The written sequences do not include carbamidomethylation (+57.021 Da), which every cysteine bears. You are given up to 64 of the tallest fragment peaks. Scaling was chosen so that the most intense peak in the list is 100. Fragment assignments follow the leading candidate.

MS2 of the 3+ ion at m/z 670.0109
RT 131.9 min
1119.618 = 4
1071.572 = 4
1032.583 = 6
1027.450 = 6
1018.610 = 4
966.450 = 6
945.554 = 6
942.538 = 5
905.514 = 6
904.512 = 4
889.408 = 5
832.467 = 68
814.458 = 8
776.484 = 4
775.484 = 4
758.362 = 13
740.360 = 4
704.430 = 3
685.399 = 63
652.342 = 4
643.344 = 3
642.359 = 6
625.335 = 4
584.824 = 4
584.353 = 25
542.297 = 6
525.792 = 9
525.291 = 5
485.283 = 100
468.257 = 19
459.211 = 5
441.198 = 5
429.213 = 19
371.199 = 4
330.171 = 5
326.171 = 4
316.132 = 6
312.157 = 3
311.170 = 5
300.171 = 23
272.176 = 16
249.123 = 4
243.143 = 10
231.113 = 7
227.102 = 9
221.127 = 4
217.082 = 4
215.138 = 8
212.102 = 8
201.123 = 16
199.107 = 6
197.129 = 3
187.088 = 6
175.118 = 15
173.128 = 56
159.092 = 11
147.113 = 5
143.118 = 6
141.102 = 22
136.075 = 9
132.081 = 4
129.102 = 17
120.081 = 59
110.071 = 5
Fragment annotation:
175.118: y(1) +R
485.283: y(4) +PNV
243.143: y(4)^2+
584.353: y(5) +V
685.399: y(6) +T
832.467: y(7) +F
945.554: y(8) +I
1032.583: y(9) +S
1119.618: y(10) +S
300.171: b(2) +LW
429.213: b(3) +E
542.297: b(4) +L
643.344: b(5) +T
889.408: b(7) +DM
371.199: y(3)-NH3
468.257: y(4)-NH3
814.458: y(7)-H2O
625.335: b(5)-H2O
740.360: b(6)-H2O
272.176: a(2)
173.128: int SI-CO
197.129: int VP
201.123: int SI
212.102: int PN
215.138: int LT
217.082: int TD
221.127: int FT-CO
231.113: int FT-H2O
249.123: int FT
311.170: int VPN
316.132: int WE
459.211: int ELTD
120.081: immonium F
159.092: immonium W
First choice: LWELTDMSSIFTVPNVR
Estimated probability: 99%
Modifications: none | Molecular formula: C91H142N22O27S | Precursor error: -1.3 ppm | Share of listed intensity explained: 76% | Organism: Mus musculus | Observed mass: 2007.011 Da | Residues whose order the peaks leave open: L1-W2, D6-M7, P14-V16

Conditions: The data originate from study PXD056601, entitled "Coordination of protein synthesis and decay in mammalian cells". Origin (species): Mus musculus. Digestion protease: trypsin. Spectra from Orbitrap Exploris 480, fragmentation method HCD.